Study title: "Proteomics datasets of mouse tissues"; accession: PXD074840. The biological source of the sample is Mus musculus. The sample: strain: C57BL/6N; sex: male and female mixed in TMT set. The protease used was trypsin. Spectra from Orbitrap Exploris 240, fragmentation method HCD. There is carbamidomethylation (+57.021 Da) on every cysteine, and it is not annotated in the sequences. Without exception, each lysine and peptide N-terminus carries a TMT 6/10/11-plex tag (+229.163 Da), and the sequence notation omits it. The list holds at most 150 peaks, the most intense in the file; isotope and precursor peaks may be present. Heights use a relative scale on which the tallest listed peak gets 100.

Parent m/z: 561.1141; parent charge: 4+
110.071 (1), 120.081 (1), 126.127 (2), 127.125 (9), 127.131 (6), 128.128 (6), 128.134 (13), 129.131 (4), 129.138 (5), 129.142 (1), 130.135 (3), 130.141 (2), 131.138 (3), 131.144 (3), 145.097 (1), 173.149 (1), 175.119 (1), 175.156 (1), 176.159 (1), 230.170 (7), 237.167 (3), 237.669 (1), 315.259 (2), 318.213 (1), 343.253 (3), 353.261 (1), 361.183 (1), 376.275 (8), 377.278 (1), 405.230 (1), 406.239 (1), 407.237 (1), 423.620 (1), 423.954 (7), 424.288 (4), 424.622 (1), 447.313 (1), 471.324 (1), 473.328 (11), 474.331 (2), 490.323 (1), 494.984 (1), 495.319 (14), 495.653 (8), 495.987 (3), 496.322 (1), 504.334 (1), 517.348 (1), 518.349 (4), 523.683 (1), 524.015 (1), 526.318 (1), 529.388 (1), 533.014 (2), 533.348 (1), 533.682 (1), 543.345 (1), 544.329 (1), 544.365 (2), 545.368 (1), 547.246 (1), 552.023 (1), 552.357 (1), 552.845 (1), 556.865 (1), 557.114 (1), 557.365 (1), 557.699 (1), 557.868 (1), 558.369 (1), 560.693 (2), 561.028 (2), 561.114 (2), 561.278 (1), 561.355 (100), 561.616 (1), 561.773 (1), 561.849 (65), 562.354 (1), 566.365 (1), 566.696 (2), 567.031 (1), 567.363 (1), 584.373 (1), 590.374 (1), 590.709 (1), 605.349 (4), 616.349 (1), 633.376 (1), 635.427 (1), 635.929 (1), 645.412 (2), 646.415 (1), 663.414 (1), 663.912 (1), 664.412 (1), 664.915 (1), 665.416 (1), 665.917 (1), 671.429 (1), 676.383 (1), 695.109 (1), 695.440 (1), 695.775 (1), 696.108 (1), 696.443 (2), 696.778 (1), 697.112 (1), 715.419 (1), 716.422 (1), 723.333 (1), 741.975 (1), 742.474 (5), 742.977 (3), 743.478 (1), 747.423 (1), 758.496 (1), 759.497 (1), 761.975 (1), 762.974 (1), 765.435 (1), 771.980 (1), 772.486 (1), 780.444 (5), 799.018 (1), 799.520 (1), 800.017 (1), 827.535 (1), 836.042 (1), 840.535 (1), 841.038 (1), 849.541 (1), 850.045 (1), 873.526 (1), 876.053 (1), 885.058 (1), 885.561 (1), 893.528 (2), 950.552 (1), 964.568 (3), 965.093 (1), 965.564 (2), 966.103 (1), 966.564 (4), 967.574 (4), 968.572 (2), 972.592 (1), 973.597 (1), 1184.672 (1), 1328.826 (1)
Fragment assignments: 126.13 -> reporter ion; 127.13 -> reporter ion; 127.13 -> reporter ion; 128.13 -> reporter ion; 128.13 -> reporter ion; 129.13 -> reporter ion; 129.14 -> reporter ion; 129.14 -> reporter ion; 130.14 -> reporter ion; 130.14 -> reporter ion; 131.14 -> reporter ion; 131.14 -> reporter ion; 230.17 -> tag ion; 237.17 -> y2^2; 237.67 -> y2^2 isotope; 315.26 -> a1; 343.25 -> b1; 353.26 -> b3^3; 376.28 -> y1; 377.28 -> y1 isotope; 423.95 -> b5^3; 424.29 -> b5^3 isotope; 424.62 -> b5^3 2nd isotope; 473.33 -> y2; 474.33 -> y2 isotope; 495.32 -> b7^3; 495.65 -> b7^3 isotope; 495.99 -> b7^3 2nd isotope; 496.32 -> b7^3 3rd isotope; 529.39 -> b3^2; 533.01 -> b8^3; 533.35 -> b8^3 isotope; 533.68 -> b8^3 2nd isotope; 544.37 -> y3; 545.37 -> y3 isotope; 561.11 -> p^4; 566.70 -> b9^3; 567.03 -> b9^3 isotope; 567.36 -> b9^3 2nd isotope; 590.37 -> b10^3; 635.43 -> b5^2; 635.93 -> b5^2 isotope; 645.41 -> y4; 646.42 -> y4 isotope; 742.47 -> b7^2; 742.98 -> b7^2 isotope; 743.48 -> b7^2 2nd isotope; 758.50 -> y5; 759.50 -> y5 isotope; 799.02 -> b8^2; 799.52 -> b8^2 isotope; 800.02 -> b8^2 2nd isotope; 840.54 -> b9-18^2; 841.04 -> b9-18^2 isotope; 849.54 -> b9^2; 850.05 -> b9^2 isotope; 873.53 -> y6; 876.05 -> b10-18^2; 885.06 -> b10^2; 885.56 -> b10^2 isotope; 972.59 -> y7; 973.60 -> y7 isotope; 1184.67 -> y9
Sequences that fit:
1. LKKPDVDITAPK, probability 99%
Modifications: only the fixed ones; Monoisotopic mass: 2240.4279 Da; Error: -0.3 ppm; Share of listed intensity explained: 40%; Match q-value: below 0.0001; Stretches of unproven order: P4-D5